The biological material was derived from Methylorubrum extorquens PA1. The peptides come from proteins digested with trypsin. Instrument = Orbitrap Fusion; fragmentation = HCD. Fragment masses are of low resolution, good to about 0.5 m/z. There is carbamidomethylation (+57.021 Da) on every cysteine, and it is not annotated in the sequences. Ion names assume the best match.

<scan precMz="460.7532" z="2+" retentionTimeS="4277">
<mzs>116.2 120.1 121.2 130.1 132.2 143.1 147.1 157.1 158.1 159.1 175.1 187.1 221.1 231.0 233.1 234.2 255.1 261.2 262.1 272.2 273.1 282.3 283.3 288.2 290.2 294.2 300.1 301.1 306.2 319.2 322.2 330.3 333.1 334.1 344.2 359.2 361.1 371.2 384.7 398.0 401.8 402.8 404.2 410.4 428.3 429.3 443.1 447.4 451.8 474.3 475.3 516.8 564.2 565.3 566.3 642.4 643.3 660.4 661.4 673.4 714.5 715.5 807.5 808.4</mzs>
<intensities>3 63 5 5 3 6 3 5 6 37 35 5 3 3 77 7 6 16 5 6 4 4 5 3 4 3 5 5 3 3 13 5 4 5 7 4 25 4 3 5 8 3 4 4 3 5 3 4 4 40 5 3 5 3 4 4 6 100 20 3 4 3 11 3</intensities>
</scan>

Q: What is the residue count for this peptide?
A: A total of 7 residues.

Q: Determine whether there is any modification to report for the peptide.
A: Modifications to report: none.

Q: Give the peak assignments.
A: 175.1 -> y1, 290.2 -> y2, 361.1 -> y3, 474.3 -> y4, 660.4 -> y5, 807.5 -> y6, 261.2 -> b2, 157.1 -> y1-H2O, 158.1 -> y1-NH3, 272.2 -> y2-H2O, 344.2 -> y3-NH3, 642.4 -> y5-H2O, 643.3 -> y5-NH3, 233.1 -> a2, 322.2 -> y5-H2O^2 or y5-NH3^2, 120.1 -> imm. F, 159.1 -> imm. W, 475.3 -> y4 iso1, 661.4 -> y5 iso1, 808.4 -> y6 iso1

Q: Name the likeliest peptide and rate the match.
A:
  LFWLADR (0.99)

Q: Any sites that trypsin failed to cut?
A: No, none.

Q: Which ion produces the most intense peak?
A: m/z 660.4 represents y5, namely the last 5 residues (WLADR), charge 1+.